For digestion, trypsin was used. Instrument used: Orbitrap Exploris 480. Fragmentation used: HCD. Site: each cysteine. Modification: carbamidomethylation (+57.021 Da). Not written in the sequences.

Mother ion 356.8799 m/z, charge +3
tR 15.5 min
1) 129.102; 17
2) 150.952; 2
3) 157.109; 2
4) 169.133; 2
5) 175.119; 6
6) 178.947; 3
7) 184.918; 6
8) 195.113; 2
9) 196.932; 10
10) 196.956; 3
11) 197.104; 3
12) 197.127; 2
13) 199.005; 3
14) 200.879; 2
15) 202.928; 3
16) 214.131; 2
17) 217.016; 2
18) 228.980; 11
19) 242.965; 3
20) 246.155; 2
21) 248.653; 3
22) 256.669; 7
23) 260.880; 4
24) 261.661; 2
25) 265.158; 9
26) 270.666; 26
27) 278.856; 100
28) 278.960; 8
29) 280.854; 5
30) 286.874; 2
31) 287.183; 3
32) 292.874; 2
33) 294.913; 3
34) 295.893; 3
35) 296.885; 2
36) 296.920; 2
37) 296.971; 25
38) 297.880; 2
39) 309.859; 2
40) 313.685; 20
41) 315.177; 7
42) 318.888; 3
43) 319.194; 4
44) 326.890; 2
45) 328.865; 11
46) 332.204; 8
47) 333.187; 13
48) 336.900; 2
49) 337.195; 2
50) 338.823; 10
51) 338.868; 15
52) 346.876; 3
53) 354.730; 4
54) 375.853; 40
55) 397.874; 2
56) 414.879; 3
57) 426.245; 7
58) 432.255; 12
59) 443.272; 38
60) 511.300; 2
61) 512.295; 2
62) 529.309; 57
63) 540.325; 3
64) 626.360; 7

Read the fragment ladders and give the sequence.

Taking the precursor at m/z 356.8799 with its charge of 3+, we get a neutral mass of 1067.618 Da.

Start at 19.018 (water plus a proton) and follow the y series from the C-terminus:
y1 175.119: +156.101 = R
y2 246.155: +71.036 = A
y3 333.187: +87.032 = S
y4 432.255: +99.068 = V
y5 529.309: +97.054 = P
y6 626.360: +97.051 = P
Difference between MH+ and the last y ion: 442.27 = a gap, not read here

From the N-terminus, the b series, with one proton (1.007) as its origin:
b2 214.131: +213.124 = possibly G + R, or N + V (order not shown)
b3 315.177: +101.046 = T
b4 443.272: +128.095 = K
b5 540.325: +97.053 = P

Sequence with mass gaps: <gap 213.124>TKPPVSAR.

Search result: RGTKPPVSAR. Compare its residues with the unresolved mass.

213.124 Da is RG, whose residues add up to 213.123.
The peptide's calculated mass is 1067.620 Da.

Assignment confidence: 99%
Ion assignments: y5 at 529.309 | b4 at 443.272 | b5(2+) at 270.666 | y6(2+) at 313.685 | y3 at 333.187 | y4 at 432.255 | y5(2+) at 265.158 | y6 at 626.360 | b3 at 315.177 | b4-17 at 426.245 | y1 at 175.119 | b6(2+) at 319.194 | b5 at 540.325 | a3 at 287.183 | b2-17 at 197.104 | b2 at 214.131 | b5-18(2+) at 261.661 | y1-18 at 157.109 | y2 at 246.155 | y5-18 at 511.300